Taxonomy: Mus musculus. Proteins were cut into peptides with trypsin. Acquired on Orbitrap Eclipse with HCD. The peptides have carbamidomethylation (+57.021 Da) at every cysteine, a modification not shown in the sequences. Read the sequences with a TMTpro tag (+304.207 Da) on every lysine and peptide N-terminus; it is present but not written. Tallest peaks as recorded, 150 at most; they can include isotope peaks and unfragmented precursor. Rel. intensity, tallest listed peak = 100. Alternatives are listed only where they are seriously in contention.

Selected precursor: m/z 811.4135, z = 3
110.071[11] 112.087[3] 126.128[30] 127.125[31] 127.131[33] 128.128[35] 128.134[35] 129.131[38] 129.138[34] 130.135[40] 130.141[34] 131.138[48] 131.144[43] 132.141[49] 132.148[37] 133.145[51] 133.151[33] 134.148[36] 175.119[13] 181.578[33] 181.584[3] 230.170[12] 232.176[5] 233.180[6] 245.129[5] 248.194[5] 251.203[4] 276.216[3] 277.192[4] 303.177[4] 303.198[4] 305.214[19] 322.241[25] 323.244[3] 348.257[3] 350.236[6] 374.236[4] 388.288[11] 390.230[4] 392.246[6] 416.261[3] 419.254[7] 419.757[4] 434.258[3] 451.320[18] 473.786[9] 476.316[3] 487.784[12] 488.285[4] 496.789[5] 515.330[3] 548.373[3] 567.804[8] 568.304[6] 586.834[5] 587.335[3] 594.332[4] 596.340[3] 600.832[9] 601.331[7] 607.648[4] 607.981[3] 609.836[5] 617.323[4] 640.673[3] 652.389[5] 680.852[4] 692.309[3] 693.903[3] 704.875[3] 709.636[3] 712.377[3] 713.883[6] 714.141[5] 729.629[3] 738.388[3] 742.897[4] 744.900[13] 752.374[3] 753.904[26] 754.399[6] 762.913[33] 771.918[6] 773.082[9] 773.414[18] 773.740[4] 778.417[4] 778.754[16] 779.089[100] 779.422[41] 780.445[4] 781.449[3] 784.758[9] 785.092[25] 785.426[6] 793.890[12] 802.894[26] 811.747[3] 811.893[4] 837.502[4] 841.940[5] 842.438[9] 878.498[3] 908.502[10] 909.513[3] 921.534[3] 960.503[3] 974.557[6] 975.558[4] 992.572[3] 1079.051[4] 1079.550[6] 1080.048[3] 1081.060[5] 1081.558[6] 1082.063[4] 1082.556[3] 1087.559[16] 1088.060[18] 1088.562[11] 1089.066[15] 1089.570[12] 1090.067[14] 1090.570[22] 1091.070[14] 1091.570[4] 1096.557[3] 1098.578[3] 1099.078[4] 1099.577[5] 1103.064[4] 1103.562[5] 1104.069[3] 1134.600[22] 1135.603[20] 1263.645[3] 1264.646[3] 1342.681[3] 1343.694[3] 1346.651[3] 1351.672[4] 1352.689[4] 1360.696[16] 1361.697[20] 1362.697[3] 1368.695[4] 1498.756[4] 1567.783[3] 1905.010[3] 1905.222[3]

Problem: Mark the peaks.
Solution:
110.07	imm H
112.09	imm R-17
126.13	reporter
127.13	reporter
127.13	reporter
128.13	reporter
128.13	reporter
129.13	reporter
129.14	reporter
130.14	reporter
130.14	reporter
131.14	reporter
131.14	reporter
132.14	reporter
132.15	reporter
133.15	reporter
133.15	reporter
134.15	reporter
175.12	y1
303.18	y2
305.21	intact tag
416.26	y3
419.25	b5-98^2
419.76	b5-98^2 M+1
487.78	b6-98^2
488.29	b6-98^2 M+1
515.33	y4
567.80	y9^2
568.30	y9^2 M+1
600.83	b8-98^2
601.33	b8-98^2 M+1
652.39	y5
680.85	y11^2
713.88	b10-98^2
778.75	p-98^3
780.45	y6
781.45	y6 M+1
837.50	b5-98
841.94	b12-98^2
842.44	b12-98^2 M+1
908.50	y7
909.51	y7 M+1
974.56	b6-98
975.56	b6-98 M+1
1134.60	y9
1135.60	y9 M+1
1263.65	y10
1264.65	y10 M+1
1342.68	y11-18
1343.69	y11-18 M+1
1360.70	y11
1361.70	y11 M+1
1362.70	y11 M+2

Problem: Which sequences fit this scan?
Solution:
* GRHLS(ph)HPEPEQQHVIQR - 0.99